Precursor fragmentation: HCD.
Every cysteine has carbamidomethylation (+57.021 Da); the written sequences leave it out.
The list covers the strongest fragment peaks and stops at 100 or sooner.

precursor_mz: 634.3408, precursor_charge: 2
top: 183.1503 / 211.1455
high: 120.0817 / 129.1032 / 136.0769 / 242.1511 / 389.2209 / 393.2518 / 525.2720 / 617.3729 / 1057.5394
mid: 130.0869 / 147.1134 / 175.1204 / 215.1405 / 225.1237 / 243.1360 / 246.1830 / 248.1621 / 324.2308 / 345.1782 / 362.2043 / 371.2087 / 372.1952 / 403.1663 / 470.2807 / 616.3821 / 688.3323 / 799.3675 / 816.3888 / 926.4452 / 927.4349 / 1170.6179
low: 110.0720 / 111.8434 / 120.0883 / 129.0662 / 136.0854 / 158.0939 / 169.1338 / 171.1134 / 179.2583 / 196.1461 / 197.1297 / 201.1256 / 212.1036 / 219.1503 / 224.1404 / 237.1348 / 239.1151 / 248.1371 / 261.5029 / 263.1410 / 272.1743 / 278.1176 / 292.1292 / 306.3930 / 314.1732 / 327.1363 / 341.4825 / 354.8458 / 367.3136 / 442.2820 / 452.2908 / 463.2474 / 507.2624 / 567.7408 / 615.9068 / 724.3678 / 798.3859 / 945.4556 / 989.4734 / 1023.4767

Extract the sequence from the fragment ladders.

For the precursor at m/z 634.3408 in charge state 2+, the neutral mass is 1266.667 Da.

Beginning at water plus a proton (19.018), read the y ions from the C-terminus:
y1 147.1134: +128.0956 = K
y2 248.1621: +101.0487 = T
y3 362.2043: +114.0422 = N
y4 525.2720: +163.0677 = Y
y5 688.3323: +163.0603 = Y
y6 816.3888: +128.0565 = Q
y8 1057.5394: +241.1506 = a gap that may be L/I + Q (this step gives no order)
y9 1170.6179: +113.0785 = L/I
From: last y ion; to: whole peptide (MH+); difference: 97.06 = P

b-ion series, N-terminus onward, starting at 1.007 (a proton):
b2 211.1455: +210.1382 = a gap that may be L/I + P (this step gives no order)
b3 324.2308: +113.0853 = L/I
b4 452.2908: +128.0600 = Q

Matched peptide: PILQQYYNTK. Calculated mass: 1266.661 Da. The masses do not tell L from I, so that choice is not read from the ladders.

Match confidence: 0.99
Annotation: 129.1032 = y1-H2O, 130.0869 = y1-NH3, 136.0769 = imm Y, 147.1134 = y1, 183.1503 = a2, 211.1455 = b2, 242.1511 = LQ internal, 248.1621 = y2, 278.1176 = YN internal, 292.1292 = QY internal, 324.2308 = b3, 327.1363 = YY internal, 345.1782 = y3-NH3, 362.2043 = y3, 452.2908 = b4, 507.2624 = y4-H2O, 525.2720 = y4, 688.3323 = y5, 798.3859 = y6-H2O, 799.3675 = y6-NH3, 816.3888 = y6, 926.4452 = y7-H2O, 927.4349 = y7-NH3, 1057.5394 = y8, 1170.6179 = y9